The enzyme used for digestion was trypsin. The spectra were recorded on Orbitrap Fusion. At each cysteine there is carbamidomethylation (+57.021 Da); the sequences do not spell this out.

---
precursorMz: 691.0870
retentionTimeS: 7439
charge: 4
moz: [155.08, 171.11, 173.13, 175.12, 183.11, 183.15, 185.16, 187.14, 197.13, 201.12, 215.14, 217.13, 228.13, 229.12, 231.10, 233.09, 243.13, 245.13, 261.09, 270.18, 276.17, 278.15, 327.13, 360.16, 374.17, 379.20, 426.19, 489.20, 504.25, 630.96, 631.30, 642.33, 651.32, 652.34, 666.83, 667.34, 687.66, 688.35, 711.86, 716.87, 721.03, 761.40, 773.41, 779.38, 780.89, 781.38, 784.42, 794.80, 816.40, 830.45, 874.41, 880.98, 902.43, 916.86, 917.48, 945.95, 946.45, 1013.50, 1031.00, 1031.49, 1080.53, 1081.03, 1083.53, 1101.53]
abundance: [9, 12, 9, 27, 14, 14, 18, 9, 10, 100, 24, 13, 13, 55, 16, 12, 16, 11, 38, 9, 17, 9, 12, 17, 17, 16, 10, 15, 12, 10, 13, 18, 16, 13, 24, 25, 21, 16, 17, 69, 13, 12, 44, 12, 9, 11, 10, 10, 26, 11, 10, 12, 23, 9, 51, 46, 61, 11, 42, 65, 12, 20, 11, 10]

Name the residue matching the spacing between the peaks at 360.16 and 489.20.
The spacing of 129.04 matches glutamate (E), whose residue mass is 129.04.

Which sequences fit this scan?
DLMELVGLSGDALDRYPHQFSGGQR
How sure: high, 99%

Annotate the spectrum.
175.12 (y1) | 201.12 (a2) | 229.12 (b2) | 270.18 (internal LVG) | 360.16 (b3) | 374.17 (internal LME) | 489.20 (b4) | 504.25 (y5) | 630.96 (y17+++) | 631.30 (y17+++ M+1) | 651.32 (y6) | 666.83 (y11++) | 667.34 (y11++ M+1) | 687.66 (y19+++) | 779.38 (y7) | 780.89 (y13++) | 781.38 (y13++ M+1) | 816.40 (y14++) | 902.43 (y16++) | 945.95 (y17++) | 946.45 (y17++ M+1) | 1013.50 (y9) | 1031.00 (y19++) | 1031.49 (y19++ M+1) | 1080.53 (y20++) | 1081.03 (y20++ M+1)

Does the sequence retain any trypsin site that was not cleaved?
Yes: after R15 (1 in all).

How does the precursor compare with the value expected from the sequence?
Against the calculated m/z of 691.0895, the error is -3.6 ppm.

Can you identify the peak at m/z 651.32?
m/z 651.32 is due to y6, that is, the last 6 residues (FSGGQR), charge 1+.